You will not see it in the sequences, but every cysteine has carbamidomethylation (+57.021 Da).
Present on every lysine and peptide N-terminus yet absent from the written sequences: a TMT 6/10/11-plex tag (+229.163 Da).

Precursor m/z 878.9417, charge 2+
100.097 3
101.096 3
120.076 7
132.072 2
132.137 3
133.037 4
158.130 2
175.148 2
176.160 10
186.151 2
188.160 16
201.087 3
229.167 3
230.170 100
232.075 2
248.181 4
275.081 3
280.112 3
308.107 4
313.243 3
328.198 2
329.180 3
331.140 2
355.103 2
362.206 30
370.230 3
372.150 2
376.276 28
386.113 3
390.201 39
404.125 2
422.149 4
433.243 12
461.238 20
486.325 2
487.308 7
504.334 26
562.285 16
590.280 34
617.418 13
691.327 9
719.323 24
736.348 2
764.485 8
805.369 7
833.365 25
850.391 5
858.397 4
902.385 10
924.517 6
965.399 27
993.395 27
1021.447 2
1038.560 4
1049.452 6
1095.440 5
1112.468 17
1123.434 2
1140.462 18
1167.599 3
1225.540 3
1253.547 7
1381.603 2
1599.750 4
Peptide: CAEENCFIQK, very high, 99%
Modifications: only the fixed ones | Cleavages seen: 9 of 9 | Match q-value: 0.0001
Peaks accounted for:
201.087	AE internal
230.170	whole tag
275.081	NC internal
280.112	CF-CO internal
308.107	CF internal
362.206	a1
376.276	y1
386.113	ENC-H2O internal
390.201	b1
404.125	ENC internal
422.149	NCF internal
433.243	a2
461.238	b2
486.325	y2-H2O
487.308	y2-NH3
504.334	y2
562.285	a3
590.280	b3
617.418	y3
691.327	a4
719.323	b4
764.485	y4
805.369	a5
833.365	b5
924.517	y5
965.399	a6
993.395	b6
1038.560	y6
1112.468	a7
1123.434	b7-NH3
1140.462	b7
1167.599	y7
1253.547	b8
1381.603	b9

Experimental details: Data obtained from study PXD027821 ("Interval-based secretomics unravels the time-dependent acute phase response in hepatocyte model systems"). The sample was prepared from Homo sapiens. Recorded for this sample: material: secretome (cell culture supernatant). The digesting enzyme was trypsin. Mass spectrometer: Q Exactive.